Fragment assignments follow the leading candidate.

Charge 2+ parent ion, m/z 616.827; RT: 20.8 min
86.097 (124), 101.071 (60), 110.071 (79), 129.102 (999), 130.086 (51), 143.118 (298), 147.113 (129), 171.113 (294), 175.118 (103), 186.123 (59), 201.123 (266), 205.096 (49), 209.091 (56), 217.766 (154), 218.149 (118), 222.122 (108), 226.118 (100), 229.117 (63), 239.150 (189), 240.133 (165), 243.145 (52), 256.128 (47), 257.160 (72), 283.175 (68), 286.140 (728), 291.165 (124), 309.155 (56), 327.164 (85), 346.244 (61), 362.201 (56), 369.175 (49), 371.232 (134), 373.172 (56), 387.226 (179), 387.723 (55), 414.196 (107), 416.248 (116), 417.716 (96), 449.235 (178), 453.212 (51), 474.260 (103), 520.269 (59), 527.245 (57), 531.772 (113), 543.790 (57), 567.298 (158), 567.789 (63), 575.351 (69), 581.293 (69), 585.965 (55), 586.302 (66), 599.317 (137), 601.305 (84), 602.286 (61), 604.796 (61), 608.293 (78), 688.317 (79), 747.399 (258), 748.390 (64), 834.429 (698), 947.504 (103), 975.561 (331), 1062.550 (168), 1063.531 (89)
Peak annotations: 86.097 (imm(L/I)), 101.071 (imm(Q)), 129.102 (y1-H2O), 130.086 (y1-NH3), 143.118 (a2), 147.113 (y1), 171.113 (b2), 201.123 (y2-NH3), 218.149 (y2), 229.117 (int. DI), 257.160 (int. QK), 286.140 (b3), 346.244 (y3), 373.172 (int. DISG), 417.716 (y8(2+)), 474.260 (y9(2+)), 531.772 (y10(2+)), 567.298 (y11(2+)), 575.351 (y5), 747.399 (y7), 834.429 (y8), 947.504 (y9), 1062.550 (y10)
Best candidate: VADISGDTQKAK
Confidence: firm, 99%
Close rivals: none
Elemental formula: C51H89N15O20
Theoretical neutral mass: 1231.6408 Da
Share of listed intensity explained: 57%
Cleavages seen: 9 of 11
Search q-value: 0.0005
Source protein: Staphylococcal nuclease domain-containing protein 1 (Snd1, Q78PY7)
Location: 504-515
Protein's organism: Mus musculus
Order not fixed by the main ion series: G6-D7, T8-Q9

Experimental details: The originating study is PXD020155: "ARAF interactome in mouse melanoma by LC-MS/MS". Sample source (organism): Mus musculus. Recorded for this sample: strain: NRAS-mutated mouse melanoma cells; material: cultured melanoma cells; medium: HAM F-12 with 10% fetal bovine serum; extract: anti-ARAF immunoprecipitation, on-bead tryptic digest. Proteins were subjected to digestion with trypsin. Measured on Q Exactive HF-X (HCD).